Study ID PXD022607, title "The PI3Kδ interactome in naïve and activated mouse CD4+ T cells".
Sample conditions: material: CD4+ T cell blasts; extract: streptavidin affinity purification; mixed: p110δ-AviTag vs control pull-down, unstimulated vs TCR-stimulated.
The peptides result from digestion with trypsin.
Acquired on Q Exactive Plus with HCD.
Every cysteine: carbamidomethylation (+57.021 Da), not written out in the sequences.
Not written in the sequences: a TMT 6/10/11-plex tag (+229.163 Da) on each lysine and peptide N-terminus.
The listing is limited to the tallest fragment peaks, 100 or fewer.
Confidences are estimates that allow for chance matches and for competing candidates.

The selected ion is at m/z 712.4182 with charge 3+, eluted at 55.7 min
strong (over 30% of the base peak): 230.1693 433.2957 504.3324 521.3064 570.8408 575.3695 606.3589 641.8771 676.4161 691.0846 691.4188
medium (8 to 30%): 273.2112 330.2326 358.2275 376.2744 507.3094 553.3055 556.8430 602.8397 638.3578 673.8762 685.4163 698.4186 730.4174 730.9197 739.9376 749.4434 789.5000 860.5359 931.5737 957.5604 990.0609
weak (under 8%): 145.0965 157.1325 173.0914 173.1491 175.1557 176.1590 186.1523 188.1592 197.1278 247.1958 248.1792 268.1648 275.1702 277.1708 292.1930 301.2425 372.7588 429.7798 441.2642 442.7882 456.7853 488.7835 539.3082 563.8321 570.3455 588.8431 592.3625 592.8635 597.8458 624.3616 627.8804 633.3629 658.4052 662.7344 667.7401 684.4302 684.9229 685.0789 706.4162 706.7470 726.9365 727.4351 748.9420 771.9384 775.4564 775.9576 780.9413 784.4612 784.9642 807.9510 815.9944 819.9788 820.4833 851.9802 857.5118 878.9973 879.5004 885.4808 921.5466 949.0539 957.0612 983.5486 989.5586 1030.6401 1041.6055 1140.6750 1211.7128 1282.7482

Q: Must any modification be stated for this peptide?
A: Yes. To report: oxidation on M2.

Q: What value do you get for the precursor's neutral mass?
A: The m/z less the proton mass (1.00728), all multiplied by 3, is 2134.233 Da.

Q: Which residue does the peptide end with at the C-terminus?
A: Lysine (K).

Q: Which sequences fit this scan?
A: QM[Oxidation]KNEVAALTAAGK
Posterior probability: 99%
Other possibilities: nothing close

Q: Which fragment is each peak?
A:
  691.4188 precursor-CH4SO+++ iso1
  230.1693 tag ion
  676.4161 y5+
  433.2957 y2+
  504.3324 y3+
  691.0846 precursor-CH4SO+++
  575.3695 y4+
  673.8762 b8++
  553.3055 b5++
  638.3578 b7++
  789.5000 y6+
  507.3094 y9-NH3++
  860.5359 y7+
  376.2744 y1+
  602.8397 b6++
  931.5737 y8+
  330.2326 a1+
  358.2275 b1+
  730.9197 b9++ iso1
  730.4174 b9++
  780.9413 b10++
  706.7470 precursor-NH3+++
  771.9384 b10-H2O++
  1211.7128 b7-CH4SO+
  1030.6401 y9+
  488.7835 b4++
  1041.6055 b5-CH4SO+
  815.9944 y12++
  706.4162 precursor-H2O+++
  1282.7482 b8-CH4SO+
  658.4052 y5-H2O+
  807.9510 b11-NH3++
  1140.6750 b6-CH4SO+
  851.9802 b12++
  441.2642 b2-CH4SO+